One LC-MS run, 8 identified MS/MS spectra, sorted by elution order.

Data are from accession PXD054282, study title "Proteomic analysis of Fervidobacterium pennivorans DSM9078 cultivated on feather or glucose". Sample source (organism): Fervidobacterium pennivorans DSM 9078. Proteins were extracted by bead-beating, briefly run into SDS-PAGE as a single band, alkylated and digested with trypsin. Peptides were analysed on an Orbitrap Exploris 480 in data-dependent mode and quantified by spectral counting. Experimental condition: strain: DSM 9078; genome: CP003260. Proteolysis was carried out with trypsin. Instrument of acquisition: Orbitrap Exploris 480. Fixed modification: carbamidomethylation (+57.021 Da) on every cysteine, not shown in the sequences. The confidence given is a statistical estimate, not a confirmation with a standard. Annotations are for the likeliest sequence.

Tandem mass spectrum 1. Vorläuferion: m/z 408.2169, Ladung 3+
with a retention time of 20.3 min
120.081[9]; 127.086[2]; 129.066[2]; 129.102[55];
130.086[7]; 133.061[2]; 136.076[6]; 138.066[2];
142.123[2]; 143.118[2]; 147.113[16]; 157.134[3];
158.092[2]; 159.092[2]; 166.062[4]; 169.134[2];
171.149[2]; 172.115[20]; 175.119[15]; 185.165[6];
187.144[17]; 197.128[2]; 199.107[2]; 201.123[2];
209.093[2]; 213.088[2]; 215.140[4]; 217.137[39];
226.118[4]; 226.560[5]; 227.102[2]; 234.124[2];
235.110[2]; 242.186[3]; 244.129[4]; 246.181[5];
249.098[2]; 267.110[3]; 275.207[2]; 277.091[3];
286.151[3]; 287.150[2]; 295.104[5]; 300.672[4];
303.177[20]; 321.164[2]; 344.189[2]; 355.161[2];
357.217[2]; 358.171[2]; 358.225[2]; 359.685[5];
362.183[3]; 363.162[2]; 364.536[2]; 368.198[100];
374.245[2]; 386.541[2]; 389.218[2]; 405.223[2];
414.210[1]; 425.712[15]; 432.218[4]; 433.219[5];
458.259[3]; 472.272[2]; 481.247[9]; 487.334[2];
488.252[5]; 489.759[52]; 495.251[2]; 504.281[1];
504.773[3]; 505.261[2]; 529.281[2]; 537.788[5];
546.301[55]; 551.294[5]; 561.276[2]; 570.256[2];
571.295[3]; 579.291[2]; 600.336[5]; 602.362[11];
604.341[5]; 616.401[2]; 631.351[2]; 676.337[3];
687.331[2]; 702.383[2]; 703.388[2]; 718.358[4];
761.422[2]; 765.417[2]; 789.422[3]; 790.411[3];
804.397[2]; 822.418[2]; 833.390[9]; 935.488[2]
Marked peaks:
y1 +R: 175.119
y2 +Q: 303.177
y3 +E: 432.218
y5^2 +FR: 368.198
y6^2 +D: 425.712
y7^2 +K: 489.759
y8^2 +L: 546.301
y8^3: 364.536
b4: 488.252
y1-NH3: 158.092
y2-NH3: 286.151
y3-H2O: 414.210
y4-NH3: 571.295
y5-NH3: 718.358
y5-NH3^2: 359.685
y6-NH3: 833.390
y7-NH3^2: 481.247
y8-NH3^2: 537.788
a2: 217.137
internal LK: 242.186
internal KD: 244.129
internal FRE: 433.219
internal LKDF: 504.281
internal FREQ: 561.276
immonium F: 120.081
Matches: {"MLKDFREQR": "99%"}
Share of listed intensity explained: 55% | Neutral mass: 1221.629 Da

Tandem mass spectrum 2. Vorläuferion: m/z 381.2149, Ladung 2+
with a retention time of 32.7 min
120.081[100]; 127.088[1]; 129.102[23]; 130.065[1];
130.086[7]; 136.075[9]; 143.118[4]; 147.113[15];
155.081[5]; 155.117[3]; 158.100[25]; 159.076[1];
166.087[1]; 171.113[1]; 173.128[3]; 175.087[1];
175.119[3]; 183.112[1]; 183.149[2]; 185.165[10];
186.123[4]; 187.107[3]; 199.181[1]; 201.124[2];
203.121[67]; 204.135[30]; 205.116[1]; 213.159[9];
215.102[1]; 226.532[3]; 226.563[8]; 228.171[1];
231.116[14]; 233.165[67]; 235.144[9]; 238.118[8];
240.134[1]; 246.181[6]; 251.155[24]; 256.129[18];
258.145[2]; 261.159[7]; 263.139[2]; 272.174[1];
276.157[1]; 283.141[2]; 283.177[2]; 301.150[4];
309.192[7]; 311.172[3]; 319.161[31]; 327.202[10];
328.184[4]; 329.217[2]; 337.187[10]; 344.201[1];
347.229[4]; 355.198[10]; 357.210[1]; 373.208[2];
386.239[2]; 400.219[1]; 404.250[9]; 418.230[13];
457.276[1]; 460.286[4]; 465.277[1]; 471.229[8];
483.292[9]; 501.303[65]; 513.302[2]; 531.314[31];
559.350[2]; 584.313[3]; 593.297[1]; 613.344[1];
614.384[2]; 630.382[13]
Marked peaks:
y1 +K: 147.113
y2 +G: 204.135
y3 +D: 319.161
y4 +V: 418.230
y5 +L: 531.314
y6 +V: 630.382
b2 +MV: 231.116
b3 +L: 344.201
y1-H2O: 129.102
y1-NH3: 130.086
y2-H2O: 186.123
y2-NH3: 187.107
y3-H2O: 301.150
y4-H2O: 400.219
y5-H2O: 513.302
a2: 203.121
internal LVD: 328.184
Matches: {"MVLVDGK": "99%"}
Share of listed intensity explained: 34% | Neutral mass: 760.415 Da
Probable co-eluting peptide: FLPGTVK [z=2] - y2 246.181, b2 261.159, y3 347.229, y4 404.250, y5 501.303, y6 614.384

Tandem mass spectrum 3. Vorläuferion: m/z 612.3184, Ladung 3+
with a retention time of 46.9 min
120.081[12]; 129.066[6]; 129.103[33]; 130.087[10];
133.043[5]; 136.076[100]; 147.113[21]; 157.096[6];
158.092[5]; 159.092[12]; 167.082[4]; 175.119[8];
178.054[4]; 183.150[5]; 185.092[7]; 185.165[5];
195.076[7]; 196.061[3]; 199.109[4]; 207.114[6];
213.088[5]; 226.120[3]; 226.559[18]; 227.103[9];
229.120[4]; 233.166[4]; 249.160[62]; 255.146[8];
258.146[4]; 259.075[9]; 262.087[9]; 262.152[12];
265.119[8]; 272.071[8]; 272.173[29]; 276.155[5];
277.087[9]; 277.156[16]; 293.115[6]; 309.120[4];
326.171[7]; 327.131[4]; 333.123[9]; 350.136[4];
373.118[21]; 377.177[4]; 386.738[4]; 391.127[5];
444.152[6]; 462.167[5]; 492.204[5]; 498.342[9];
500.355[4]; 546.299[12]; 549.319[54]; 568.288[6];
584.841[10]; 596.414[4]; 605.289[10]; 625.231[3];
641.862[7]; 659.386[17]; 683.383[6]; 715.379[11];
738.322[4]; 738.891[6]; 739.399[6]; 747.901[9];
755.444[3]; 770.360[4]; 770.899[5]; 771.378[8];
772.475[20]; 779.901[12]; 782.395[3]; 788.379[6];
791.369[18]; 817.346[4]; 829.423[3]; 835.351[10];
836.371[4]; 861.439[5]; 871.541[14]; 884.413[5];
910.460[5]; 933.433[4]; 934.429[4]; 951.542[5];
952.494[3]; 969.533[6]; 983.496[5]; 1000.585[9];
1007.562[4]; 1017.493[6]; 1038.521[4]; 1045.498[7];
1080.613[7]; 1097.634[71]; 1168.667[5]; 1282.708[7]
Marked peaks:
y1 +K: 147.113
y2 +E: 276.155
y4 +RN: 546.299
y5 +I: 659.386
y6 +I: 772.475
y6^2: 386.738
y7 +V: 871.541
y8 +E: 1000.585
y9 +P: 1097.634
y9^2: 549.319
y10 +A: 1168.667
y10^2: 584.841
y11 +N: 1282.708
y11^2: 641.862
y12^2 +M[Oxidation]: 715.379
y13^2 +E: 779.901
y14^2 +Y: 861.439
b2 +LY: 277.156
b6: 738.322
b7 +P: 835.351
y1-H2O: 129.103
y1-NH3: 130.087
y2-H2O: 258.146
y6-NH3: 755.444
y9-NH3: 1080.613
y12-CH4SO^2: 683.383
y13-CH4SO^2: 747.901
y13-H2O^2: 770.899
b7-H2O: 817.346
b13-H2O^2: 771.378
a2: 249.160
internal PE-CO: 199.109
internal PE: 227.103
internal EV: 229.120
internal EM[Oxidation]-H2O: 259.075
internal M[Oxidation]N: 262.087
internal YE-CO: 265.119
internal EM[Oxidation]: 277.087
internal YE: 293.115
internal PEV: 326.171
internal M[Oxidation]NA: 333.123
internal EM[Oxidation]N-H2O: 373.118
internal EM[Oxidation]N: 391.127
internal EM[Oxidation]NA: 462.167
immonium Y: 136.076
Matches: {"LYEM[Oxidation]NAPEVIIRNEK": "99%"}
Share of listed intensity explained: 65% | Neutral mass: 1833.933 Da

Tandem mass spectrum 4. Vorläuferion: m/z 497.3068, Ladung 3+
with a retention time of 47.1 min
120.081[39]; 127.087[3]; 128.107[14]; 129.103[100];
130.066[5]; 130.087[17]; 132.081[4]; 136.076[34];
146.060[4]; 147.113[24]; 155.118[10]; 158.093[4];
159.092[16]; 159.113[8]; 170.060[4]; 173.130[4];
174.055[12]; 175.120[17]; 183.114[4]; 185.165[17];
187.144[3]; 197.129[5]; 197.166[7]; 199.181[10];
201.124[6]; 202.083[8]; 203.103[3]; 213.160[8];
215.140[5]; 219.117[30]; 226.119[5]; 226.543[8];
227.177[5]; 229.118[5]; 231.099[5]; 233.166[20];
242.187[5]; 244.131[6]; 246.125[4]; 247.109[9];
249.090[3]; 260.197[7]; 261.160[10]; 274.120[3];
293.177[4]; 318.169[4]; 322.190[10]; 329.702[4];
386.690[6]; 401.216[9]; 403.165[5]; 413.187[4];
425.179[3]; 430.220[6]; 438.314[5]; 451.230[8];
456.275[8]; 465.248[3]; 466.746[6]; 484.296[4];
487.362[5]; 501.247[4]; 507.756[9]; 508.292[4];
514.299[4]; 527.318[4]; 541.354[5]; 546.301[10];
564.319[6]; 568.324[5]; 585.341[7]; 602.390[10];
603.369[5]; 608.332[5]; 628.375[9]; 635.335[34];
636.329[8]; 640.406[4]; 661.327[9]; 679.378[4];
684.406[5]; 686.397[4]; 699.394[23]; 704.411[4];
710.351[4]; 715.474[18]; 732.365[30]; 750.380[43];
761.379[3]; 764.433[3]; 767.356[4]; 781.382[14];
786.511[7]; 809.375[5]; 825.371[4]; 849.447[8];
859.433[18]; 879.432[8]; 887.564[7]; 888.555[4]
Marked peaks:
y1 +K: 147.113
y2 +I: 260.197
y4 +KV: 487.362
y5 +D: 602.390
y6 +L: 715.474
y7 +A: 786.511
y8 +T: 887.564
y10^2 +TM[Oxidation]: 568.324
b2 +KL: 242.187
b6: 704.411
y1-H2O: 129.103
y1-NH3: 130.087
b5-H2O: 585.341
b5-H2O^2: 293.177
b6-CH4SO: 640.406
b6-H2O: 686.397
Matches: {"KLLTM[Oxidation]TALDKVIK": "90%"}
Share of listed intensity explained: 23% | Neutral mass: 1488.899 Da

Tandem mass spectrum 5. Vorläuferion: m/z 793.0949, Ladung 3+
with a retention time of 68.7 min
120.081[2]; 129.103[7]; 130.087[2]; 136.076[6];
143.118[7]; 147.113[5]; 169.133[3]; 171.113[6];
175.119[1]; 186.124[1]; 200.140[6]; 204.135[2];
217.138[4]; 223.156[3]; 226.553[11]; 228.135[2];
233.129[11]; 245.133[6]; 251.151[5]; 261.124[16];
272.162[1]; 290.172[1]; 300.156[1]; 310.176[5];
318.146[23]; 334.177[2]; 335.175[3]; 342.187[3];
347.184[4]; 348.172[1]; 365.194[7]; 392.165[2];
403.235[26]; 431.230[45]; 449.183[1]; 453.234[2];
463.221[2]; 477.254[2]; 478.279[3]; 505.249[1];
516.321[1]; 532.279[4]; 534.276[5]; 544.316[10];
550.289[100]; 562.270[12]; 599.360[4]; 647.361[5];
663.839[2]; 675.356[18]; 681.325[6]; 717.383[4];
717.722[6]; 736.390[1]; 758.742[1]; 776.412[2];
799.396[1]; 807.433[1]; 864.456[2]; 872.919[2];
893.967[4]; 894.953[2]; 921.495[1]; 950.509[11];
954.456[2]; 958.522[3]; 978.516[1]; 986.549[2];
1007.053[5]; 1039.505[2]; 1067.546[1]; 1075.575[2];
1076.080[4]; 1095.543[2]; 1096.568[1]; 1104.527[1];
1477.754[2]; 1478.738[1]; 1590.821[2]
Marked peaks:
y1 +K: 147.113
y2 +Y: 310.176
y6: 736.390
y15^2: 893.967
y16^2 +I: 950.509
y17^2 +I: 1007.053
y18^2 +H: 1075.575
y18^3: 717.383
b2 +NI: 228.135
b3 +H: 365.194
b4 +I: 478.279
y1-H2O: 129.103
y1-NH3: 130.087
y9-NH3: 1096.568
b3-H2O: 347.184
b3-NH3: 348.172
a2: 200.140
immonium Y: 136.076
y18^3 iso1: 717.722
y18^2 iso1: 1076.080
Matches: {"NIHIIGEYARPYTIAQNLYK": "90%"}
Share of listed intensity explained: 18% | Neutral mass: 2376.263 Da

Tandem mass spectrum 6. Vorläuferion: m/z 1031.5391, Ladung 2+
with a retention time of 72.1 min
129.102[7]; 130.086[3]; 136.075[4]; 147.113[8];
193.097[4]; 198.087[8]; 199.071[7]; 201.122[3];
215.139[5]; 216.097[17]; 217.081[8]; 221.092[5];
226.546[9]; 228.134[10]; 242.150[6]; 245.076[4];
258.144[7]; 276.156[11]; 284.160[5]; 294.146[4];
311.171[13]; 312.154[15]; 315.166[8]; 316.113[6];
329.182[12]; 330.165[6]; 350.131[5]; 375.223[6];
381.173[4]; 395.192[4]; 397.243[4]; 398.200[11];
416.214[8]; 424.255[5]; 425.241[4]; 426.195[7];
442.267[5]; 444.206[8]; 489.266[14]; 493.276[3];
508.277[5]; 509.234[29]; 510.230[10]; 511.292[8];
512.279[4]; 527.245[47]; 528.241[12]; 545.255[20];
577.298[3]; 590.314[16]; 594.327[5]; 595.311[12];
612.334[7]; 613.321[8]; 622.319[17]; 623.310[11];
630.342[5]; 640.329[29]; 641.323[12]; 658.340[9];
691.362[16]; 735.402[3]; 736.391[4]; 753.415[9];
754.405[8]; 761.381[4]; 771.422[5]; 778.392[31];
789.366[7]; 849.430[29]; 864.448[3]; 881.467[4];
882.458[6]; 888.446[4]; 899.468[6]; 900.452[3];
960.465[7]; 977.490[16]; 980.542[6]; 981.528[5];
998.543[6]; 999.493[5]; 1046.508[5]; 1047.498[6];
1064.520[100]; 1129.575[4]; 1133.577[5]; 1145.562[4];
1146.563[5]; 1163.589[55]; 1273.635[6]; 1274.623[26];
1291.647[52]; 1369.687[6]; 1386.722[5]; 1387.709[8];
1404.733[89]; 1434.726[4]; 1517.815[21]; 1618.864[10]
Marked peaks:
y1 +K: 147.113
y2 +E: 276.156
y3 +V: 375.223
y4 +N: 489.266
y5 +T: 590.314
y6 +T: 691.362
y7 +S: 778.392
y8 +A: 849.430
y9 +Q: 977.490
y10 +S: 1064.520
y11 +V: 1163.589
y12 +Q: 1291.647
y13 +L: 1404.733
y14 +I: 1517.815
y15 +T: 1618.864
b2 +ES: 217.081
b3 +L: 330.165
b4 +N: 444.206
b5 +T: 545.255
b6 +I: 658.340
b7 +L: 771.422
b9 +QV: 998.543
y1-H2O: 129.102
y1-NH3: 130.086
y2-H2O: 258.144
y9-NH3: 960.465
y10-H2O: 1046.508
y10-NH3: 1047.498
y11-NH3: 1146.563
y12-H2O: 1273.635
y12-NH3: 1274.623
y13-H2O: 1386.722
y13-NH3: 1387.709
b2-H2O: 199.071
b3-H2O: 312.154
b4-H2O: 426.195
b5-H2O: 527.245
b6-H2O: 640.329
b7-H2O: 753.415
b8-H2O: 881.467
b8-NH3: 882.458
b9-H2O: 980.542
b9-NH3: 981.528
a4: 416.214
a6: 630.342
internal NT-H2O: 198.087
internal SL: 201.122
internal TI: 215.139
internal NT: 216.097
internal LN: 228.134
internal LQ: 242.150
internal LNT-H2O: 311.171
internal SLN: 315.166
internal LNT: 329.182
internal LNTI: 442.267
Matches: {"ESLNTILQVSQASTTNVEK": "99%"}
Share of listed intensity explained: 75% | Neutral mass: 2061.064 Da

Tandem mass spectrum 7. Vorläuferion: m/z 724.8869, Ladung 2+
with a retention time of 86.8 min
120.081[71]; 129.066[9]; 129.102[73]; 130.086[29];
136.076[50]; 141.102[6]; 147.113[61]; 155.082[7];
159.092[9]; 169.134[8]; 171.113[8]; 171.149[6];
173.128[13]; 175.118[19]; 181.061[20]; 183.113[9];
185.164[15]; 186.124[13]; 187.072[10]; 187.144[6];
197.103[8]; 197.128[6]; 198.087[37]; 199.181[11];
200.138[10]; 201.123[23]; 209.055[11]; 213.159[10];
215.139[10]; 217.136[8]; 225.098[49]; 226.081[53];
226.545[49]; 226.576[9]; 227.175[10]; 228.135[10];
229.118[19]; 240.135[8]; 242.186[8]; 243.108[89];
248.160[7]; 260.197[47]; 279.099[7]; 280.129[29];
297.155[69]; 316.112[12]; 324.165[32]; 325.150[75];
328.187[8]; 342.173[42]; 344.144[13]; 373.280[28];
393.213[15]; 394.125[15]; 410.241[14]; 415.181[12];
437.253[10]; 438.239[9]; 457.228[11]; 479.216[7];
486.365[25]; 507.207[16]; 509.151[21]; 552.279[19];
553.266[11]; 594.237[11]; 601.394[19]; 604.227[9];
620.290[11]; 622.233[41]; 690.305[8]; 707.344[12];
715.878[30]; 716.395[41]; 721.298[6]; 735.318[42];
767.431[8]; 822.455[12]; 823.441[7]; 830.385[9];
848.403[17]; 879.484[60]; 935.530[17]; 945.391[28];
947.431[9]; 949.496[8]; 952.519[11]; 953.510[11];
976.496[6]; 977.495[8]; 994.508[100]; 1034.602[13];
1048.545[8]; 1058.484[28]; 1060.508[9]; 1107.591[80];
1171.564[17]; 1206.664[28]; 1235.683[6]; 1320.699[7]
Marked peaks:
y1 +K: 147.113
y2 +L: 260.197
y3 +L: 373.280
y4 +L: 486.365
y5 +D: 601.394
y7 +YD: 879.484
y8 +D: 994.508
y9 +L: 1107.591
y10 +V: 1206.664
y11 +N: 1320.699
b2 +QN: 243.108
b3 +V: 342.173
y1-H2O: 129.102
y1-NH3: 130.086
y2-H2O: 242.186
y8-H2O: 976.496
b2-H2O: 225.098
b2-NH3: 226.081
b3-H2O: 324.165
b3-NH3: 325.150
b4-H2O: 437.253
b4-NH3: 438.239
b5-H2O: 552.279
b5-NH3: 553.266
b8-H2O: 945.391
b9-H2O: 1058.484
b10-H2O: 1171.564
p-H2O^2: 715.878
internal VL-CO: 185.164
internal LL-CO: 199.181
internal LD-CO: 201.123
internal VL: 213.159
internal LL: 227.175
internal LD: 229.118
internal DY: 279.099
internal VLD: 328.187
internal DDL: 344.144
internal DYD: 394.125
internal DDLL: 457.228
internal LDYD: 507.207
internal DYDD: 509.151
immonium Y: 136.076
Matches: {"QNVLDYDDLLLK": "99%"}
Share of listed intensity explained: 59% | Neutral mass: 1447.759 Da

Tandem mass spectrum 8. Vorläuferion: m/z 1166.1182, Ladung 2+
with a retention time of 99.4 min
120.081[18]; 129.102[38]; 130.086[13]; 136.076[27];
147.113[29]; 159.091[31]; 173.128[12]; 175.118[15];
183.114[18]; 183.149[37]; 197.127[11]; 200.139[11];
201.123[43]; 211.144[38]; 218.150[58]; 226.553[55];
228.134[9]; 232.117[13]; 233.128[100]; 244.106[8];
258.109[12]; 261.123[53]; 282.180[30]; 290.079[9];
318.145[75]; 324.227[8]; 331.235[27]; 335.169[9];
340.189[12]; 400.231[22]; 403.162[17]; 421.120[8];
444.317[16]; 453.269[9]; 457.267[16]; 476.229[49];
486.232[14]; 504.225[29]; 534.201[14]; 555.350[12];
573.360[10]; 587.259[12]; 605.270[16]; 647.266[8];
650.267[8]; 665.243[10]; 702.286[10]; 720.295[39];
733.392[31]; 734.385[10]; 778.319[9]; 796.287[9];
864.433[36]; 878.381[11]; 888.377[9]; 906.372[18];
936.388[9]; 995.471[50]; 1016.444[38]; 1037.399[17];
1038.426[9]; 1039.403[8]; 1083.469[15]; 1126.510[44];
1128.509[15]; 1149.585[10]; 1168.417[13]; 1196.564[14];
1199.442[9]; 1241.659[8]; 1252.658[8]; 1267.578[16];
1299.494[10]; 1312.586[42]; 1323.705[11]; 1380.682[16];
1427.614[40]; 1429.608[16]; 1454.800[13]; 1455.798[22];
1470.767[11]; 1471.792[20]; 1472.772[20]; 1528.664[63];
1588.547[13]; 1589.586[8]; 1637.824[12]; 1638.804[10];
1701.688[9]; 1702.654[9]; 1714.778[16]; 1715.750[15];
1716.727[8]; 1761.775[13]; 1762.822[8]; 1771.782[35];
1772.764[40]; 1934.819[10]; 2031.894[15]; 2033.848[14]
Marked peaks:
y1 +K: 147.113
y2 +A: 218.150
y10: 1083.469
y11 +L: 1196.564
y13 +LA: 1380.682
y16 +GTV: 1637.824
y1-H2O: 129.102
y1-NH3: 130.086
y2-H2O: 200.139
y2-NH3: 201.123
immonium F: 120.081
Matches: {"AGLPIELGTVLALGQTFDMGEAK": "90%"}
Share of listed intensity explained: 13% | Neutral mass: 2330.222 Da